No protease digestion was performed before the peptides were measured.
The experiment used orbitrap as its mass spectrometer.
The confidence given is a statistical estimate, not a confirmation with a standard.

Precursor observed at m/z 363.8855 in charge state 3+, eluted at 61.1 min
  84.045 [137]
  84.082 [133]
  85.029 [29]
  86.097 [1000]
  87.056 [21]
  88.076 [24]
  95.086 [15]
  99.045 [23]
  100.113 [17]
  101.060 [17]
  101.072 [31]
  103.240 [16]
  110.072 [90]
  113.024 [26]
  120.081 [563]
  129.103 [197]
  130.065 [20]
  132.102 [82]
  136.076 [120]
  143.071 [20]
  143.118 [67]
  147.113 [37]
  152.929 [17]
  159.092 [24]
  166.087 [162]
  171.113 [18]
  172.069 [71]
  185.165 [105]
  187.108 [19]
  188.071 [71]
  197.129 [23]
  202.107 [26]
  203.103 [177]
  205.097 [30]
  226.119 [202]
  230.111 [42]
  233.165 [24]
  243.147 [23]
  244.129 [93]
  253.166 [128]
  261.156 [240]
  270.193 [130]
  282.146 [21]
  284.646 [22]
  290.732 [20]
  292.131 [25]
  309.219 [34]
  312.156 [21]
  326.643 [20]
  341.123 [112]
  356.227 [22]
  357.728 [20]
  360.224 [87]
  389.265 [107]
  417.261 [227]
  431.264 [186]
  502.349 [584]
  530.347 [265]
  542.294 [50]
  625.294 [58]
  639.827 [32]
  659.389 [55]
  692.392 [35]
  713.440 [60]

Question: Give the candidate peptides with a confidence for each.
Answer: LRFLEAVNK [99%]

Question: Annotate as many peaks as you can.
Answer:
  84.045 Imm-E-H2O
  84.082 Imm-K-NH3
  86.097 Imm-L/I
  87.056 Imm-N
  120.081 Imm-F
  129.103 y1-H2O+
  143.118 AV-CO internal
  147.113 y1+
  171.113 AV internal
  243.147 y2-H2O+
  244.129 y2-NH3+
  253.166 b2-NH3+
  261.156 y2+
  270.193 b2+
  360.224 y3+
  389.265 a3+
  417.261 b3+
  431.264 y4+
  502.349 a4+
  530.347 b4+
  542.294 y5-H2O+
  659.389 b5+

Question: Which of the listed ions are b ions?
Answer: b2, b3, b4 and b5.

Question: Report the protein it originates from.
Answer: Protein lifeguard 4 (TMBIM4, Q9HC24), residues 229 to 237.